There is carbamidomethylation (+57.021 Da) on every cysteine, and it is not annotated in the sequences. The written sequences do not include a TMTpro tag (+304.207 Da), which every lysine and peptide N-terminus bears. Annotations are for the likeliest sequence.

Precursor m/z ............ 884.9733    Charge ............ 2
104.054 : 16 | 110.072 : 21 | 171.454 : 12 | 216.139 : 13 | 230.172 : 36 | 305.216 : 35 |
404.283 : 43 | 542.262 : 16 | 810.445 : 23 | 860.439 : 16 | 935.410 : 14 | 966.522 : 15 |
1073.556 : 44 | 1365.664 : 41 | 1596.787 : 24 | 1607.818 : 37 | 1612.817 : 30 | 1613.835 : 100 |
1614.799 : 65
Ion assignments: 860.439 y7, 1073.556 y9, 1365.664 y11, 404.283 b1, 966.522 b6, 542.262 y4-NH3, 104.054 imm(M), 305.216 intact tag
Putative peptide: VYENVGLMQQQR
Estimated confidence: very likely, 90%
Monoisotopic mass: 1767.9262 Da | Precursor error: +3.3 ppm | Backbone bonds with an ion: 4 of 11 | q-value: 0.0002 | Source protein: Tyrosine-protein phosphatase non-receptor type 11 (Ptpn11, P35235) | Observed mass: 1767.932 Da

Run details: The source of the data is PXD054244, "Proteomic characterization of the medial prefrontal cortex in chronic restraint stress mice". Sampled organism(s): Mus musculus. Experimental condition: material: medial prefrontal cortex. Proteolysis was carried out with trypsin. The instrument used was Orbitrap Fusion Lumos.